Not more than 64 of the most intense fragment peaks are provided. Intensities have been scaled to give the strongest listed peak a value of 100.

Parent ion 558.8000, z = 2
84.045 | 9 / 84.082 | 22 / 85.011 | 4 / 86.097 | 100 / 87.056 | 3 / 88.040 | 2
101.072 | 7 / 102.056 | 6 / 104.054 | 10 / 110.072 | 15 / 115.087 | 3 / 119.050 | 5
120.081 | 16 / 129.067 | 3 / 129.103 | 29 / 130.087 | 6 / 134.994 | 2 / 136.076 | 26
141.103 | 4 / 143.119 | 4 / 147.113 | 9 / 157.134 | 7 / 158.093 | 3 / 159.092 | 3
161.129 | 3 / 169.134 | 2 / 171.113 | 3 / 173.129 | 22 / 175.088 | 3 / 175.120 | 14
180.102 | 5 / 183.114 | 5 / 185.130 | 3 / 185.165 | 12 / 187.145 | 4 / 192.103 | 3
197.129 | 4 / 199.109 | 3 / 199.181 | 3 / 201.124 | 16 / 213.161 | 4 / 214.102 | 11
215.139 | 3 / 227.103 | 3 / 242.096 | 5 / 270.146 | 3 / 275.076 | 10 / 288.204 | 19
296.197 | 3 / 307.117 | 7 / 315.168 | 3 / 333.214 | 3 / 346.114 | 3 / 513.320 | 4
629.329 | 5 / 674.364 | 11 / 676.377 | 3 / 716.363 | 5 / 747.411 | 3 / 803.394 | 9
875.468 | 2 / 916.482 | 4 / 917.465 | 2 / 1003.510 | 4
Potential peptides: {"ISLSSPEDIR": "99%"}
Modifications: none | Mass error: +2.9 ppm | Matched intensity: 43% | Bonds covered: 7 of 9 | Protein's organism: Kuenenia stuttgartiensis
Matched peaks:
175.120 y1
288.204 y2
629.329 y5
315.168 y5²⁺
716.363 y6
803.394 y7
916.482 y8
1003.510 y9
201.124 b2
158.093 y1-NH3
183.114 b2-H2O
296.197 b3-H2O
173.129 a2
84.045 imm. E-H2O
86.097 imm. L/I
88.040 imm. D
102.056 imm. E

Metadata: Organisms in this study: Candidatus Kuenenia stuttgartensis and Candidatus Brocadia sapporoensis. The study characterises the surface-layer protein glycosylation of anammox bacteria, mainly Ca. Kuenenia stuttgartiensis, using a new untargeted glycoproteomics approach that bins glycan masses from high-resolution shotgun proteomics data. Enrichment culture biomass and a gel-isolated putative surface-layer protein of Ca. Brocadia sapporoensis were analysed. Sample conditions: material: enrichment culture biomass. The peptides result from digestion with trypsin. Recorded with HCD fragmentation (instrument: Q Exactive).